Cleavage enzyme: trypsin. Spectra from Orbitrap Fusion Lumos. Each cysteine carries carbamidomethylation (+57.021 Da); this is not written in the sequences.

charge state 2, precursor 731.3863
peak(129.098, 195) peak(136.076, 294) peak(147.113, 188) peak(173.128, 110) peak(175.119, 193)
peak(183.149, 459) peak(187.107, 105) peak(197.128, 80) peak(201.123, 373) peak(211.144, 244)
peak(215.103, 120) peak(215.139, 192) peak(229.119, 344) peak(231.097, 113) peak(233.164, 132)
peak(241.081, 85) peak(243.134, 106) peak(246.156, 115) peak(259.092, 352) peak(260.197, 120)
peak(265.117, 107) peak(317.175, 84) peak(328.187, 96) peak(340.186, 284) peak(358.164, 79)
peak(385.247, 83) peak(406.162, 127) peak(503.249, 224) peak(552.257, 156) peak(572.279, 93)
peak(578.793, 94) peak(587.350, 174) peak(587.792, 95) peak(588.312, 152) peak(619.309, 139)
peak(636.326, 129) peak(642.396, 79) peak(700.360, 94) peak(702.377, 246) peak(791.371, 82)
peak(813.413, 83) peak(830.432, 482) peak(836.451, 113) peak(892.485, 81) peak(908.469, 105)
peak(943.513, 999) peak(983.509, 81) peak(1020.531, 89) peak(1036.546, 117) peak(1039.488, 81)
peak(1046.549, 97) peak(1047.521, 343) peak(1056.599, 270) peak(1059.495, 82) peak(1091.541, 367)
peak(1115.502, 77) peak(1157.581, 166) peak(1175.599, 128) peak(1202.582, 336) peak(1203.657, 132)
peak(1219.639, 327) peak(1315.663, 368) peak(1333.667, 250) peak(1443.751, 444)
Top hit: EEFILQDVLEAR
Assignment confidence: confident
Modifications: none
Calculated mass: 1460.7511 Da
Intensity explained: 32%
Bond coverage: 8 of 11
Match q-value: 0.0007
From protein: Uncharacterized protein (g.2994, A0A1B6GF59)
Location: 469-480
Peaks accounted for:
peak(129.098, 195)[n/a] peak(136.076, 294)[n/a] peak(147.113, 188)[n/a] peak(173.128, 110)[n/a] peak(175.119, 193)[y(1)]
peak(183.149, 459)[n/a] peak(187.107, 105)[n/a] peak(197.128, 80)[n/a] peak(201.123, 373)[n/a] peak(211.144, 244)[n/a]
peak(215.103, 120)[n/a] peak(215.139, 192)[n/a] peak(229.119, 344)[n/a] peak(231.097, 113)[a(2)] peak(233.164, 132)[n/a]
peak(241.081, 85)[b(2)-H2O] peak(243.134, 106)[n/a] peak(246.156, 115)[y(2)] peak(259.092, 352)[b(2)] peak(260.197, 120)[n/a]
peak(265.117, 107)[n/a] peak(317.175, 84)[n/a] peak(328.187, 96)[int DVL] peak(340.186, 284)[n/a] peak(358.164, 79)[n/a]
peak(385.247, 83)[n/a] peak(406.162, 127)[b(3)] peak(503.249, 224)[n/a] peak(552.257, 156)[n/a] peak(572.279, 93)[n/a]
peak(578.793, 94)[n/a] peak(587.350, 174)[y(5)] peak(587.792, 95)[n/a] peak(588.312, 152)[n/a] peak(619.309, 139)[n/a]
peak(636.326, 129)[n/a] peak(642.396, 79)[n/a] peak(700.360, 94)[n/a] peak(702.377, 246)[y(6)] peak(791.371, 82)[n/a]
peak(813.413, 83)[y(7)-NH3] peak(830.432, 482)[y(7)] peak(836.451, 113)[n/a] peak(892.485, 81)[n/a] peak(908.469, 105)[n/a]
peak(943.513, 999)[y(8)] peak(983.509, 81)[n/a] peak(1020.531, 89)[n/a] peak(1036.546, 117)[n/a] peak(1039.488, 81)[n/a]
peak(1046.549, 97)[n/a] peak(1047.521, 343)[n/a] peak(1056.599, 270)[y(9)] peak(1059.495, 82)[n/a] peak(1091.541, 367)[n/a]
peak(1115.502, 77)[n/a] peak(1157.581, 166)[n/a] peak(1175.599, 128)[n/a] peak(1202.582, 336)[n/a] peak(1203.657, 132)[y(10)]
peak(1219.639, 327)[n/a] peak(1315.663, 368)[y(11)-NH3] peak(1333.667, 250)[n/a] peak(1443.751, 444)[n/a]